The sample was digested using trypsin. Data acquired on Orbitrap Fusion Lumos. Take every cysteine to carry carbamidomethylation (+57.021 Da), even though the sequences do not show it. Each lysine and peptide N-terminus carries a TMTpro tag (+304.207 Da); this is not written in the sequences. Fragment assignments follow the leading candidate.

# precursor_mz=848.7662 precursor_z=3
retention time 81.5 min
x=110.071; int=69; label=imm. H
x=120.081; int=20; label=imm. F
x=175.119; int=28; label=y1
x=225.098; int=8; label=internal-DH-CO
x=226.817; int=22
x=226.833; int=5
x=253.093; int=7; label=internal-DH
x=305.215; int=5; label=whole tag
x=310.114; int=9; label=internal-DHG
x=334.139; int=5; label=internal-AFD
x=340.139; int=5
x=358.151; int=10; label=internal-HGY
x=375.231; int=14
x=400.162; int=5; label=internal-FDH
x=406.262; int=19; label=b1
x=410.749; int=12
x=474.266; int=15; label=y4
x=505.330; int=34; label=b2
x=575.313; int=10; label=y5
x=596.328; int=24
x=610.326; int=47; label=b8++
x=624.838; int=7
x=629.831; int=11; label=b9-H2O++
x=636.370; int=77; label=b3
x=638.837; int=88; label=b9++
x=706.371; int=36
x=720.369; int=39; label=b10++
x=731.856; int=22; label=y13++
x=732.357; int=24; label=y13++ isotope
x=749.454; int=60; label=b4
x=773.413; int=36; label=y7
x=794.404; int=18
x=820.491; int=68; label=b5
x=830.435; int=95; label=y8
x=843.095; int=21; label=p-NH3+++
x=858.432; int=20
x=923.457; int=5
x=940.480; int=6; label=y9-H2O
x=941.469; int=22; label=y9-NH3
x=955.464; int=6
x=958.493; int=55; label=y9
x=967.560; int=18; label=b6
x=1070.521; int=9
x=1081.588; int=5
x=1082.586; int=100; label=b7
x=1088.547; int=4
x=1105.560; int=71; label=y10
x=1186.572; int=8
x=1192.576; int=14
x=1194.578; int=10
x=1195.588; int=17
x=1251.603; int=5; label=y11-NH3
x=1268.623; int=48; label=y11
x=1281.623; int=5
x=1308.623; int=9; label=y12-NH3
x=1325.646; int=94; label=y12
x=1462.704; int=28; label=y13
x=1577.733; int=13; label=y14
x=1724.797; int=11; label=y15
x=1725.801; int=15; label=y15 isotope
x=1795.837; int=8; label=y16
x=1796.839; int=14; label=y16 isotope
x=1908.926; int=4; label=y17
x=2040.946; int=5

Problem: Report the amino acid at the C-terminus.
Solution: R, that is, arginine.

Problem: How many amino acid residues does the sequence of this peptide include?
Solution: The peptide has 20 residues.

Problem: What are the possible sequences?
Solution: TVMLAFDHGYFQGPTTGLER 99%